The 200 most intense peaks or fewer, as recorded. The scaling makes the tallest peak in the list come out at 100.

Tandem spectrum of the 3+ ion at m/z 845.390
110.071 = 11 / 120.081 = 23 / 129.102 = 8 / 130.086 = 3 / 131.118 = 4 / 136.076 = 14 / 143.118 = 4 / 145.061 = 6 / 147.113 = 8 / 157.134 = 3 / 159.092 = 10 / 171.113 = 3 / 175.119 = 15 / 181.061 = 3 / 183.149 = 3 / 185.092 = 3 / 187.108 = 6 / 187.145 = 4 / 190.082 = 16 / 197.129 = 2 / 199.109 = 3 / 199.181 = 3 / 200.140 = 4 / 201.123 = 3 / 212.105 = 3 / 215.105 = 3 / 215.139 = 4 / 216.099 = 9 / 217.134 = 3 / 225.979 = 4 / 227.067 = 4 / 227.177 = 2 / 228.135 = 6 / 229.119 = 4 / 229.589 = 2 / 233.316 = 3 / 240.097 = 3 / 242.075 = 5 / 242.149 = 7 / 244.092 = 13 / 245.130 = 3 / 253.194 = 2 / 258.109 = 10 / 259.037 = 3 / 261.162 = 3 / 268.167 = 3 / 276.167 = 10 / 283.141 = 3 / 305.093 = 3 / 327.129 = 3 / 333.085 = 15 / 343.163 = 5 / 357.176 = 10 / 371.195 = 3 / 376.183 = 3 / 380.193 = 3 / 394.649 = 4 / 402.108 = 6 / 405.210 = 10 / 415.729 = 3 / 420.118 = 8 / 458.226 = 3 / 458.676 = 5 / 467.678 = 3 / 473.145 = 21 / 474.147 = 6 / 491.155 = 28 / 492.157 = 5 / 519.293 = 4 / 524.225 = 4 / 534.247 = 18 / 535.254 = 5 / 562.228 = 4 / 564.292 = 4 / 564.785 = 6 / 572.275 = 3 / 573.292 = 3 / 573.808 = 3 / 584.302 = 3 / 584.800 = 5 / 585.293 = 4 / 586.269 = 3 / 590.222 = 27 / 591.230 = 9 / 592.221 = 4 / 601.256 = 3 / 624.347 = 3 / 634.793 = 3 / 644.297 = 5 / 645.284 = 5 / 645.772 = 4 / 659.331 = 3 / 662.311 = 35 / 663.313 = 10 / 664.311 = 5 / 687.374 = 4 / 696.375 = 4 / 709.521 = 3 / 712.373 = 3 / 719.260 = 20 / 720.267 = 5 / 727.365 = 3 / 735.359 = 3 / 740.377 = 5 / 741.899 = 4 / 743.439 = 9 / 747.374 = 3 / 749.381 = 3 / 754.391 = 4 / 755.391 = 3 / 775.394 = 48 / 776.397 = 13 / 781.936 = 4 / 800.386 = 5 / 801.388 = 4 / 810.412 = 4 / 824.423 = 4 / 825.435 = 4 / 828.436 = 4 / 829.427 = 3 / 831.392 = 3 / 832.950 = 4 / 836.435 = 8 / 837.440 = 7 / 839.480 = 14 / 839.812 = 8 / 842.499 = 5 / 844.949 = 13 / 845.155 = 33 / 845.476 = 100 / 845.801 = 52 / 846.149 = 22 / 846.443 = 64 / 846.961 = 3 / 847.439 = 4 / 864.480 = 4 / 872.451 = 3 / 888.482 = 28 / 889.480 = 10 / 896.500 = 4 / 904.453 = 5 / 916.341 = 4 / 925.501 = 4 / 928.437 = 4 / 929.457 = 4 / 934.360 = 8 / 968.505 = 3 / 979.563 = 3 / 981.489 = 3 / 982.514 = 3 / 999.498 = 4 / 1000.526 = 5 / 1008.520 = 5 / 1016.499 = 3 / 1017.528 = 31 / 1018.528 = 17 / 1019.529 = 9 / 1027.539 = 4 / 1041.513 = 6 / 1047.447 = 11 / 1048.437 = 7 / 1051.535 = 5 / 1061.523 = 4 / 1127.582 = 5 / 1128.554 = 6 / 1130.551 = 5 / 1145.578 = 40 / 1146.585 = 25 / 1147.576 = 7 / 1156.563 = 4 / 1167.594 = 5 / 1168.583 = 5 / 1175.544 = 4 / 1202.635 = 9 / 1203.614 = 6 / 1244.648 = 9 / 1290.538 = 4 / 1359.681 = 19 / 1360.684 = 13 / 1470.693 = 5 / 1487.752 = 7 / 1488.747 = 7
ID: (cam)-DC(cam)SAVESQLQDVQELLQEETR (0.80); alternatively D(cam)C(cam)SAVESQLQDVQELLQEETR (0.10)
Localization is not certain.
Neutral mass: 2533.148 Da
Interpreted peaks (best match): 775.394 is y6; 1145.578 is y9; 662.311 is y5; 1017.528 is y8; 888.482 is y7; 491.155 is b4; 590.222 is b5; 1146.585 is y9 iso1; 473.145 is b4-H2O; 719.260 is b6; 1359.681 is y11; 534.247 is y4; 1018.528 is y8 iso1; 175.119 is y1; 333.085 is b2; 244.092 is internal-QD; 1360.684 is y11 iso1; 776.397 is y6 iso1; 1047.447 is b9; 405.210 is y3; 276.167 is y2; 258.109 is internal-QE; 357.176 is internal-LQD; 663.313 is y5 iso1; 889.480 is y7 iso1; 1019.529 is y8 iso2; 591.230 is b5 iso1; 216.099 is internal-SQ; 1244.648 is y10; 934.360 is b8; 420.118 is b3; 1488.747 is y12 iso1; 1487.752 is y12; 242.149 is internal-QL; 402.108 is b3-H2O; 187.108 is internal-DV-CO; 228.135 is internal-VQ; 564.785 is y9-NH3 2+; 145.061 is a1; 1128.554 is y9-NH3; 474.147 is b4-H2O iso1; 720.267 is b6 iso1; 1127.582 is y9-H2O; 535.254 is y4 iso1; 343.163 is internal-QDV; 492.157 is b4 iso1; 644.297 is y5-H2O; 1470.693 is y12-NH3; 645.284 is y5-NH3; 664.311 is y5 iso2; 564.292 is y9-H2O 2+; 562.228 is a5; 916.341 is b8-H2O; 1290.538 is b11; 143.118 is internal-AV-CO; 200.140 is internal-VQ-CO; 999.498 is y8-H2O; 229.119 is internal-VE; 735.359 is y12-H2O 2+; 240.097 is internal-QE-H2O; 201.123 is internal-VE-CO; 573.292 is y9 2+; 371.195 is internal-QEL; 305.093 is a2; 199.181 is internal-LL-CO; 458.226 is internal-ESQL; 171.113 is internal-AV; 215.105 is internal-DV; 227.177 is internal-LL

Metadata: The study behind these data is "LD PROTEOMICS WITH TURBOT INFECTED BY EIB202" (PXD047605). The sample comes from Scophthalmus maximus. Recorded for this sample: material: liver lipid droplets; time: 48 hours post-injection; treatment: PBS injection (control). For digestion, trypsin was used. Instrument: Q Exactive HF, HCD.